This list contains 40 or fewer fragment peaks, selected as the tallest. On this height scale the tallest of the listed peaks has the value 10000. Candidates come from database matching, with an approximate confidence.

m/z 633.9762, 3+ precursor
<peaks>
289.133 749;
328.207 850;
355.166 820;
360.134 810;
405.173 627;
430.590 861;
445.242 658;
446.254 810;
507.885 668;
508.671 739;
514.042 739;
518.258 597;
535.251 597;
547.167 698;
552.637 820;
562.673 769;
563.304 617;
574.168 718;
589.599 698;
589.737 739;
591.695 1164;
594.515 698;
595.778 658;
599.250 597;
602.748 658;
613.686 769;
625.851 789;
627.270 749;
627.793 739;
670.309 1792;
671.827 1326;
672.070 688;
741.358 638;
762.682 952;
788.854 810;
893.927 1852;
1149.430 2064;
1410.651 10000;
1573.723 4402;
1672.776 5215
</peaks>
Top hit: LNVYASAEYEKNDEVR (confidence 90%)
Modifications: none
Precursor mass error: +3.0 ppm
Matched intensity: 48%
Bond coverage: 6 of 15
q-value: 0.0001
Fragment annotation:
mz,ion
518.26,y4
670.31,y11^2
1410.65,y12 +A
1573.72,y13 +Y
1672.78,y14 +V
893.93,y15^2 +N
535.25,int. YEKN

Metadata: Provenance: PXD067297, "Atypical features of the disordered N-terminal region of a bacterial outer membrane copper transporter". The origin of the sample is Caulobacter vibrioides NA1000. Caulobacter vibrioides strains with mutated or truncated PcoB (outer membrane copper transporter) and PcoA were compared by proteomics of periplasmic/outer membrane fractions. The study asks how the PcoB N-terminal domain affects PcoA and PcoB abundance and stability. Experimental condition: strain: NA1000; medium: PYE. Enzyme used for proteolysis: trypsin. The peptides were measured on timsTOF Pro.